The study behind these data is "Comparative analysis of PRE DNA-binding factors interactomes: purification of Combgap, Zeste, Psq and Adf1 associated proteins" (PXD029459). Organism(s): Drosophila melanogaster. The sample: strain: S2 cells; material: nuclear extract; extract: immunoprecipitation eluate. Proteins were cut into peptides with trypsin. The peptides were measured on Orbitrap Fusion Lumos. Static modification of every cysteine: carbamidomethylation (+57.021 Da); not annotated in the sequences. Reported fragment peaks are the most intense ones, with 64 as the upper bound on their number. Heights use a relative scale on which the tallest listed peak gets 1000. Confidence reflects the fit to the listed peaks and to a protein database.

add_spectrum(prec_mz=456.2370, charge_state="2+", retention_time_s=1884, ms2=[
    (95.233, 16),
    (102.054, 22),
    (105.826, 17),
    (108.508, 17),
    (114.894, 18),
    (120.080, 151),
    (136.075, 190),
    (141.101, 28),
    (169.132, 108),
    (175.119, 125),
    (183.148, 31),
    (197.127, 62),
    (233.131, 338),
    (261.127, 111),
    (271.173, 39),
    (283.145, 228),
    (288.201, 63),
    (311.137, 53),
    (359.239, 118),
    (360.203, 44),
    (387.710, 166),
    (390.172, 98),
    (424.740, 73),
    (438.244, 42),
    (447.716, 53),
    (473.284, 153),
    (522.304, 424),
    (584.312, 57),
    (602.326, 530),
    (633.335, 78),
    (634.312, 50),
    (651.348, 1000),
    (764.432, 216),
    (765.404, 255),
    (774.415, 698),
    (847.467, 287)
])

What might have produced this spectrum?
M[Oxidation]LEYALR (confidence 99%)

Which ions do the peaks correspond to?
102.054 → imm E
136.075 → imm Y
175.119 → y1
197.127 → b2-CH4SO
233.131 → a2
261.127 → b2
271.173 → y2-NH3
288.201 → y2
359.239 → y3
390.172 → b3
447.716 → parent-NH3++
522.304 → y4
633.335 → y5-H2O
634.312 → y5-NH3
651.348 → y5
764.432 → y6

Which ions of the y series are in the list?
y1, y2, y3, y4, y5 and y6.

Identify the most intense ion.
Ion: y5. m/z: 651.348. Corresponds to the last 5 residues (EYALR), charge 1+.

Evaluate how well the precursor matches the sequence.
Since the calculated m/z is 456.2364, the error works out to +1.3 ppm.